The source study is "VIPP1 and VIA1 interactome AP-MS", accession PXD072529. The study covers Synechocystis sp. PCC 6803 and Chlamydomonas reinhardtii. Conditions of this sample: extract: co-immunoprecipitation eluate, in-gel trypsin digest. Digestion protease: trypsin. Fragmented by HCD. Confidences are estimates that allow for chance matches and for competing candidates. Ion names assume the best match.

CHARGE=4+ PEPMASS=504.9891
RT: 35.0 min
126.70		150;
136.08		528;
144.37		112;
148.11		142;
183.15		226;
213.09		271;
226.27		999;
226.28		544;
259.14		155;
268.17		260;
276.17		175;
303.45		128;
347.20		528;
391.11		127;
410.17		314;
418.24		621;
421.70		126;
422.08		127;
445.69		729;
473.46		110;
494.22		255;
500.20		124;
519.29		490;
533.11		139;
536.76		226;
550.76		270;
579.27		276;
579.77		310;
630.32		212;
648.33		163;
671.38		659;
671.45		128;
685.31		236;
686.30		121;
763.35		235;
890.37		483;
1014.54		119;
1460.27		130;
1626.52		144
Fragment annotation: 213.09 is PD internal | 259.14 is y2-NH3 | 268.17 is PLG internal | 276.17 is y2 | 347.20 is y3 | 410.17 is b8++ | 418.24 is y4 | 421.70 is y8-H2O++ | 445.69 is b9++ | 494.22 is b10++ | 519.29 is y5 | 550.76 is b11++ | 579.27 is b12++ | 579.77 is b12++ isotope | 630.32 is y6-H2O | 648.33 is y6 | 685.31 is b14++ | 763.35 is y7 | 890.37 is b9
Sequences that fit:
1. ADSHDVHGAPLGPDETAATR (confidence 99%)
Modified residues: none
Chemical formula: C83H129N27O32
Monoisotopic mass: 2015.9297 Da
Precursor error: -1.2 ppm
Explained intensity: 55%
Cleavages seen: 11 of 19
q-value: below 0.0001
Protein: transketolase (CHLRE_02g080200v5, A8IAN1)
Residues: 309-328
Organism: Chlamydomonas reinhardtii
Precursor neutral mass: 2015.927 Da